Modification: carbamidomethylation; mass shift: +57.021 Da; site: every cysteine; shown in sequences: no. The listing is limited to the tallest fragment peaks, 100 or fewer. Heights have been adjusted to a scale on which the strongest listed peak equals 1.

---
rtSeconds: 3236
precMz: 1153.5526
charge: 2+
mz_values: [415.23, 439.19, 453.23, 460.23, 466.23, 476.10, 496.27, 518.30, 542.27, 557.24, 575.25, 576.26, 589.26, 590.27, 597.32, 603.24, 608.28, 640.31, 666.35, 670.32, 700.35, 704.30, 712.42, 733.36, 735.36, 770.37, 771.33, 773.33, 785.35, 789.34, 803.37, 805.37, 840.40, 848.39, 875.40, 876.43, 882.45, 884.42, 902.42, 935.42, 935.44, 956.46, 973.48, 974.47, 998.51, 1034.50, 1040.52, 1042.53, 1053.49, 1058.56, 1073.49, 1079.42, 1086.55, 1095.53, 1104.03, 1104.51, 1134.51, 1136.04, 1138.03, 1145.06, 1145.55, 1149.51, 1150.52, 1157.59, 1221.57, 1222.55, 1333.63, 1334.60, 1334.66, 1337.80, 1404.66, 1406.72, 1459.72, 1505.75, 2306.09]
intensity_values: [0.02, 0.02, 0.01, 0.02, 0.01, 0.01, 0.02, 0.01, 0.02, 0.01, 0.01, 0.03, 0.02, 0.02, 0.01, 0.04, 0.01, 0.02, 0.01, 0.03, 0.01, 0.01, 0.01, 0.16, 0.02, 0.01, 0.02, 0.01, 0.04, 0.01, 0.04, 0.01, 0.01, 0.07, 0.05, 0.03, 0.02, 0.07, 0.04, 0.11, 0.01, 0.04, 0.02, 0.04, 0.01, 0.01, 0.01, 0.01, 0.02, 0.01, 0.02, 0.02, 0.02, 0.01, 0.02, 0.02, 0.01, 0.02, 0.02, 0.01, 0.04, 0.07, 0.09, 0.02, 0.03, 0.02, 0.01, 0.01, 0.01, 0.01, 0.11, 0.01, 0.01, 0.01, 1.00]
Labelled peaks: 733.36 y6, 848.39 y7, 935.42 y8, 1034.50 y9, 1149.51 y10, 1333.63 y12, 1404.66 y13, 1053.49 y19++, 1104.03 y20++, 575.25 b5, 803.37 b7, 902.42 b8, 973.48 b9, 1086.55 b10, 1157.59 b11, 557.24 b5-H2O, 670.32 b6-H2O, 785.35 b7-H2O, 884.42 b8-H2O, 1058.56 a10, 1145.06 precursor-NH3++, 2306.09 precursor, 1150.52 y10 iso1
Candidate: VTVDCLDVALADVSDPWSTSR
Chance of being right: 99%
PTMs: only the fixed ones | Theoretical neutral mass: 2305.0896 Da | Mass error: +0.4 ppm | Matched intensity: 68% | Backbone bonds with an ion: 12 of 20 | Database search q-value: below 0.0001 | Source protein: DUF2948 domain-containing protein (CCNA_02434, A0A0H3CAM6) | Position in protein: 120-140 | Taxon: Caulobacter vibrioides | Observed mass: 2305.091 Da

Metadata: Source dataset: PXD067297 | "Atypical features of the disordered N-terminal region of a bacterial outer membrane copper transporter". The sample was taken from Caulobacter vibrioides NA1000. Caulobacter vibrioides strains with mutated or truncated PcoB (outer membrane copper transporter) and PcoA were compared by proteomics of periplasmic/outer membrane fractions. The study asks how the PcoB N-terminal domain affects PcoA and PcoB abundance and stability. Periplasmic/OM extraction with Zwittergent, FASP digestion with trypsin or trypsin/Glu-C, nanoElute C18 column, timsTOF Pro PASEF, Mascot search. Sample details: strain: NA1000; medium: PYE. Enzyme used for proteolysis: trypsin. MS instrument: timsTOF Pro.